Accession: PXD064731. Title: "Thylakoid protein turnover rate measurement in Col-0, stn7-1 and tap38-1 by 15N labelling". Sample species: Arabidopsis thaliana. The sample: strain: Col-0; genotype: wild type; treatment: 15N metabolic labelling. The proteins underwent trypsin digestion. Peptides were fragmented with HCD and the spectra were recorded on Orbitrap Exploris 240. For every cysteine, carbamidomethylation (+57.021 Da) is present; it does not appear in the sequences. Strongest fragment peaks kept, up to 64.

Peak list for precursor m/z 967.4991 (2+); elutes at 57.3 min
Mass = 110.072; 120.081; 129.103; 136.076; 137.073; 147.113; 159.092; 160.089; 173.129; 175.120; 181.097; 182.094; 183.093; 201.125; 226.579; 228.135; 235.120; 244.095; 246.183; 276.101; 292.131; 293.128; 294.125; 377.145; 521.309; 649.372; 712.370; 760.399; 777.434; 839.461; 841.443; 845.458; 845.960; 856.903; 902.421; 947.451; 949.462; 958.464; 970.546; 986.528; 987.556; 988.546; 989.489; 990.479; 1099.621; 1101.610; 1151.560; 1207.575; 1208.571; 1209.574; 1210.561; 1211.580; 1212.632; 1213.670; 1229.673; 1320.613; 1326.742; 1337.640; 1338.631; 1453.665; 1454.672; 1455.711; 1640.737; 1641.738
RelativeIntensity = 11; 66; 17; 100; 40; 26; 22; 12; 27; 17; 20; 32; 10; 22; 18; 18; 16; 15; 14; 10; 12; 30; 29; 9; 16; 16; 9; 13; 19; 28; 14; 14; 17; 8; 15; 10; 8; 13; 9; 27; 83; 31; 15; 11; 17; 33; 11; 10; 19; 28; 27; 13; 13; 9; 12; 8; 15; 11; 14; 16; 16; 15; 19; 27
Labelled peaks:
m/z 147.113: y1+
m/z 246.183: y2+
m/z 521.309: y4+
m/z 649.372: y5+
m/z 777.434: y6+
m/z 987.556: y8+
m/z 1101.610: y9+
m/z 1229.673: y10+
m/z 201.125: b2+
m/z 129.103: y1-H2O+
m/z 760.399: y6-NH3+
m/z 970.546: y8-NH3+
m/z 1212.632: y10-NH3+
m/z 1455.711: y12-NH3+
m/z 173.129: a2+
m/z 377.145: internal FND
m/z 120.081: immonium F
Putative peptide: SLFNDQQNPIQQFQVK [near certain]
Formula: C86H132N24O27; Monoisotopic mass: 1932.9694 Da; Precursor error: +7.4 ppm; Intensity explained: 32%; Bond coverage: 9 of 15; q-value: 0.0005; Precursor neutral mass: 1932.984 Da; Residues whose order the peaks leave open: S1-L2, F3-Q6, P9-I10, F13-Q14